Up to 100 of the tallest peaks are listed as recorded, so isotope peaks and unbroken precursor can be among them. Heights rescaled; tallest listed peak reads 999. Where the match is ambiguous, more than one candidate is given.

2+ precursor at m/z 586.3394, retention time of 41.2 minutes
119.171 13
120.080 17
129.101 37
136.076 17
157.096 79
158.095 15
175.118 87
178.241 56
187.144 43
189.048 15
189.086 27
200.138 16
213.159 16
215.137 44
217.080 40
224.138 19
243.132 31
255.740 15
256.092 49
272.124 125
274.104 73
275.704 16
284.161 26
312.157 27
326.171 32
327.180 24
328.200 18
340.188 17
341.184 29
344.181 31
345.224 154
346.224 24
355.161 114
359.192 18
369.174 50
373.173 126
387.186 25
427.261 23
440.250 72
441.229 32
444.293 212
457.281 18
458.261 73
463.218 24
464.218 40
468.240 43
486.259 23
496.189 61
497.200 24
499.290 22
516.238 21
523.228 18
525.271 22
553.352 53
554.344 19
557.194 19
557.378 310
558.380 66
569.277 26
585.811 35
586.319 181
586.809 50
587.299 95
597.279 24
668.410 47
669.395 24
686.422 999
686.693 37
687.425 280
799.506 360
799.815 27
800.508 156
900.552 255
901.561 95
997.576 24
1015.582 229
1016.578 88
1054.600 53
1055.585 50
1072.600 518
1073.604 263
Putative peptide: VGDTIEIVGLR (99%)
Modifications: none | Error: +2.9 ppm | Matched intensity: 81% | Bond coverage: 9 of 10 | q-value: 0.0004 | Order taken from the database: G9-L10
Annotated peaks:
| m/z | ion |
|---|---|
| 175.12 | y1 |
| 345.22 | y3 |
| 444.29 | y4 |
| 557.38 | y5 |
| 686.42 | y6 |
| 799.51 | y7 |
| 900.55 | y8 |
| 1015.58 | y9 |
| 1072.60 | y10 |
| 157.10 | b2 |
| 272.12 | b3 |
| 373.17 | b4 |
| 486.26 | b5 |
| 158.10 | y1-NH3 |
| 328.20 | y3-NH3 |
| 427.26 | y4-NH3 |
| 668.41 | y6-H2O |
| 669.40 | y6-NH3 |
| 997.58 | y9-H2O |
| 499.29 | y9-H2O++ |
| 1054.60 | y10-H2O |
| 1055.59 | y10-NH3 |
| 355.16 | b4-H2O |
| 468.24 | b5-H2O |
| 597.28 | b6-H2O |
| 129.10 | a2 |
| 458.26 | a5 |
| 187.14 | int TI-CO |
| 189.09 | int DT-CO |
| 213.16 | int IV |
| 215.14 | int TI |
| 217.08 | int DT |
| 243.13 | int IE |
| 256.09 | int GDT-H2O |
| 274.10 | int GDT |
| 326.17 | int TIE-H2O |
| 344.18 | int TIE |
| 387.19 | int GDTI |
| 346.22 | y3 isotope |
| 558.38 | y5 isotope |
| 687.43 | y6 isotope |
| 800.51 | y7 isotope |
| 901.56 | y8 isotope |
| 1016.58 | y9 isotope |
| 1073.60 | y10 isotope |

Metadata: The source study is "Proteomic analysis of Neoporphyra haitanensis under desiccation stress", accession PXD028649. Taxonomy: Pyropia haitanensis. The digestion used trypsin. Fragmentation was carried out by HCD, with Orbitrap Fusion Lumos as the instrument.